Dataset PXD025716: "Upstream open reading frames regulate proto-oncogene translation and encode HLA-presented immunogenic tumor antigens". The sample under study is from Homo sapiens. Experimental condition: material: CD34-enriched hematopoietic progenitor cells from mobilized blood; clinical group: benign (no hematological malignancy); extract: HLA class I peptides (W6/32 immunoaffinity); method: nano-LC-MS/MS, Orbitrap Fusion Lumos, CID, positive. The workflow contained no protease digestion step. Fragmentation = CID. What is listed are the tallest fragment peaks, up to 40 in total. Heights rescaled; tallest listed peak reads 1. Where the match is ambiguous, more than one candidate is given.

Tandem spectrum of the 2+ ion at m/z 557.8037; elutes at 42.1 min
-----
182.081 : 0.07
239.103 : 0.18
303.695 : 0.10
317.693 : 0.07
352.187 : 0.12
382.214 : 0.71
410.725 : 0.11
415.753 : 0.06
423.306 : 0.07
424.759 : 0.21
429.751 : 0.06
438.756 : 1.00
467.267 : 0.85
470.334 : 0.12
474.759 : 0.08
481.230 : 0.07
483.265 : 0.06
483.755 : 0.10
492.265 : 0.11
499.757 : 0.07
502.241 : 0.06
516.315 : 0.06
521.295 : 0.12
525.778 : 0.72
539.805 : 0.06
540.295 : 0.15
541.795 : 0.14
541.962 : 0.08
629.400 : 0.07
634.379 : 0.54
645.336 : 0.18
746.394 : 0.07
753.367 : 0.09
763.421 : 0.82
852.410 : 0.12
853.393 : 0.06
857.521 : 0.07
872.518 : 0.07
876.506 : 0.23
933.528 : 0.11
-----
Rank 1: HRNLIEIGY (0.99)
Formula: C50H79N15O14
Theoretical neutral mass: 1113.5931 Da
Error: -0.2 ppm
Share of listed intensity explained: 62%
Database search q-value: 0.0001
Species: Homo sapiens
Measured neutral mass: 1113.593 Da
Interpreted peaks:
| m/z | ion |
|---|---|
| 182.081 | y(1) |
| 239.103 | y(2) |
| 352.187 | y(3) |
| 481.230 | y(4) |
| 521.295 | b(4) |
| 634.379 | b(5) |
| 317.693 | b(5) 2+ |
| 763.421 | b(6) |
| 382.214 | b(6) 2+ |
| 876.506 | b(7) |
| 438.756 | b(7) 2+ |
| 933.528 | b(8) |
| 467.267 | b(8) 2+ |
| 746.394 | b(6)-NH3 |
| 429.751 | b(7)-H2O 2+ |